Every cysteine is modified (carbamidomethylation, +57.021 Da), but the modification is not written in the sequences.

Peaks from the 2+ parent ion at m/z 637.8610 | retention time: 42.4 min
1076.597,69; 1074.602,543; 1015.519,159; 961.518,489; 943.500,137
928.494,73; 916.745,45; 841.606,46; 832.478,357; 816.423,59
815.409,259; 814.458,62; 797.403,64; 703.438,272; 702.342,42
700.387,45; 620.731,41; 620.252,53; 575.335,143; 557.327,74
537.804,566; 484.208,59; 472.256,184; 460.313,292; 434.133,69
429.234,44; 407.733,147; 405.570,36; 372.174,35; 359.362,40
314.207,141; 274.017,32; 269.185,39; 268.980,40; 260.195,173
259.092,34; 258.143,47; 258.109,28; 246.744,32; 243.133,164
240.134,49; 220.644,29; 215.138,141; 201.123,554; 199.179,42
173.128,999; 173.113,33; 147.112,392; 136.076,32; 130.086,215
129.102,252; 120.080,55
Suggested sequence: SLLEEKDSLIK
Confidence in the match: very strong
Molecular formula: C56H99N13O20; Mass error: -4.3 ppm; Intensity explained: 88%; Backbone bonds with an ion: 8 of 10; Protein: Protein POF1B (POF1B, Q8WVV4); Position in protein: 508-518; Observed mass: 1273.707 Da; Residues whose order the peaks leave open: S1-L2, S8-L9
Peak labels: 129.102 = y1-H2O; 130.086 = y1-NH3; 147.112 = y1; 173.128 = a2; 201.123 = b2; 215.138 = internal LE-CO; 240.134 = internal EK-H2O; 243.133 = internal LE; 258.143 = internal EK; 259.092 = internal EE; 260.195 = y2; 314.207 = b3; 372.174 = internal LEE; 407.733 = y7-H2O²⁺; 429.234 = internal DSLI; 460.313 = y4; 472.256 = y8-H2O²⁺; 537.804 = y9²⁺; 557.327 = y5-H2O; 575.335 = y5; 700.387 = b6; 703.438 = y6; 797.403 = b7-H2O; 814.458 = y7-H2O; 815.409 = b7; 832.478 = y7; 943.500 = y8-H2O; 961.518 = y8; 1015.519 = b9; 1074.602 = y9

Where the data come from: Sample species: Homo sapiens. The method of fragmentation was HCD.